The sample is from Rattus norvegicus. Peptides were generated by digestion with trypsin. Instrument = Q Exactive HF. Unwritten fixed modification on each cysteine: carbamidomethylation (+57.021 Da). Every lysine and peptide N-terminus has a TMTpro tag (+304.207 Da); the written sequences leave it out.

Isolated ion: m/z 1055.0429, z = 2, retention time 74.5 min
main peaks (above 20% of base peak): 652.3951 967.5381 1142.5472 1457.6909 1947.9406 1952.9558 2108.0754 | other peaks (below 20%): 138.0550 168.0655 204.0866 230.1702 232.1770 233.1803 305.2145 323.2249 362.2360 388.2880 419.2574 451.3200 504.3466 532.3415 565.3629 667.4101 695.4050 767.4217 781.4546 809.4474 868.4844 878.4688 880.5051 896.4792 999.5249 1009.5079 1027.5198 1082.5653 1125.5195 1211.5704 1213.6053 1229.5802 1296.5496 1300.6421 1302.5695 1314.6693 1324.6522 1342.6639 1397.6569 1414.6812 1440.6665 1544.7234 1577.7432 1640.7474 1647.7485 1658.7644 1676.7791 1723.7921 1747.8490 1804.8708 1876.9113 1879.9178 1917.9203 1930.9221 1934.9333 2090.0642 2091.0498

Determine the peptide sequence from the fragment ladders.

The precursor, m/z 1055.0429 with charge state 2+, has neutral mass 2108.071 Da.

y series, C-terminal end first, starting from the mass of water plus a proton (19.018):
y1 451.3200: +432.3022 = K(+304.21)
y2 565.3629: +114.0429 = N
y3 652.3951: +87.0322 = S
y4 767.4217: +115.0266 = D
y5 880.5051: +113.0834 = L/I
y6 967.5381: +87.0330 = S
y7 1082.5653: +115.0272 = D
y8 1213.6053: +131.0400 = M
y9 1300.6421: +87.0368 = S
y10 1414.6812: +114.0391 = N
y11 1577.7432: +163.0620 = Y
y13 1747.8490: +170.1058 = a gap that could be A + V, or G + L/I
Mass difference, last y ion to MH+: 361.23 = G with the terminal +304.21

In the b series, reading runs from the N-terminus and begins at a proton (1.007):
b1 362.2360: +361.2287 = G with the terminal +304.21
b2 419.2574: +57.0214 = G
b3 532.3415: +113.0841 = L/I
b4 695.4050: +163.0635 = Y
b5 809.4474: +114.0424 = N
b6 896.4792: +87.0318 = S
b7 1027.5198: +131.0406 = M
b8 1142.5472: +115.0274 = D
b9 1229.5802: +87.0330 = S
b10 1342.6639: +113.0837 = L/I
b11 1457.6909: +115.0270 = D
b12 1544.7234: +87.0325 = S
b13 1658.7644: +114.0410 = N
Remaining mass between the last b ion and MH+ - H2O: 432.30 = K(+304.21)

So the match is GGLYNSMDSLDSNK, and its mass works out to 2108.071 Da. These steps cannot tell L from I.

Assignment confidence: 0.99
Matched peaks:
- 451.32: y1
- 565.36: y2
- 652.40: y3
- 767.42: y4
- 880.51: y5
- 967.54: y6
- 1082.57: y7
- 1213.61: y8
- 1300.64: y9
- 1414.68: y10
- 1577.74: y11
- 1747.85: y13
- 362.24: b1
- 419.26: b2
- 532.34: b3
- 695.41: b4
- 809.45: b5
- 896.48: b6
- 1027.52: b7
- 1142.55: b8
- 1229.58: b9
- 1342.66: b10
- 1457.69: b11
- 1544.72: b12
- 1658.76: b13
- 1397.66: y10-NH3
- 878.47: b6-H2O
- 1009.51: b7-H2O
- 1125.52: b8-NH3
- 1211.57: b9-H2O
- 1324.65: b10-H2O
- 1440.67: b11-NH3
- 1640.75: b13-H2O
- 504.35: a3
- 667.41: a4
- 781.45: a5
- 868.48: a6
- 999.52: a7
- 1314.67: a10
- 305.21: intact tag